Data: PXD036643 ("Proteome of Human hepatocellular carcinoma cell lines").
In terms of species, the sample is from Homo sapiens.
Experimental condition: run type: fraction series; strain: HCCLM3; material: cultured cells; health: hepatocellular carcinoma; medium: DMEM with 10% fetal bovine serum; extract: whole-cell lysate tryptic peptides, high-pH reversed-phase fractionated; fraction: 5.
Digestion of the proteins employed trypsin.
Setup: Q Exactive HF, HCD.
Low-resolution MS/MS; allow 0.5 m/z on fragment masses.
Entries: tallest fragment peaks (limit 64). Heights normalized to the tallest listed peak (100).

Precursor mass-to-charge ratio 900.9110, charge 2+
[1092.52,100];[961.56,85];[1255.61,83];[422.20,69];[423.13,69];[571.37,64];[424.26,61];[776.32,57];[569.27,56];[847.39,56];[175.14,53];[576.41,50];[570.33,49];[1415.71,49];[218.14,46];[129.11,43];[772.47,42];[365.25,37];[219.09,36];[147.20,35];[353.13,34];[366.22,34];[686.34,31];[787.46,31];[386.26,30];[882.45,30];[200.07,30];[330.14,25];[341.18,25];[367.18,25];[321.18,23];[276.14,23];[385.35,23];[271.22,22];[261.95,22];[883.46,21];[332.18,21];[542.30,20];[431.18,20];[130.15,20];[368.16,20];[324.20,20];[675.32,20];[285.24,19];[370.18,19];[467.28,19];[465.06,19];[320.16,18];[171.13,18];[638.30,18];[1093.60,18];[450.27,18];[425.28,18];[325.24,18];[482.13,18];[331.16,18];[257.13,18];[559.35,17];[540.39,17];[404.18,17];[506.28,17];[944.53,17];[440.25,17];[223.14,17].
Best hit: LGNTC[Carbamidomethyl]YMNATVQC[Carbamidomethyl]IR (99%)
Chemical formula: C73H121N23O24S3
Theoretical neutral mass: 1799.8117 Da
Precursor error: -2.4 ppm
Cleavages seen: 11 of 14
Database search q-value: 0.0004
Taxon: Homo sapiens
Neutral mass: 1799.807 Da
Peptide ends: one end was not made by the enzyme
Annotated peaks: 171.13 b2, 175.14 y1, 257.13 a3, 271.22 y2-NH3, 285.24 b3, 386.26 b4, 431.18 y3-NH3, 559.35 y4-NH3, 576.41 y4, 675.32 y5, 776.32 y6, 847.39 y7, 944.53 y8-NH3, 961.56 y8, 1092.52 y9, 1093.60 y9 M+1, 1255.61 y10, 1415.71 y11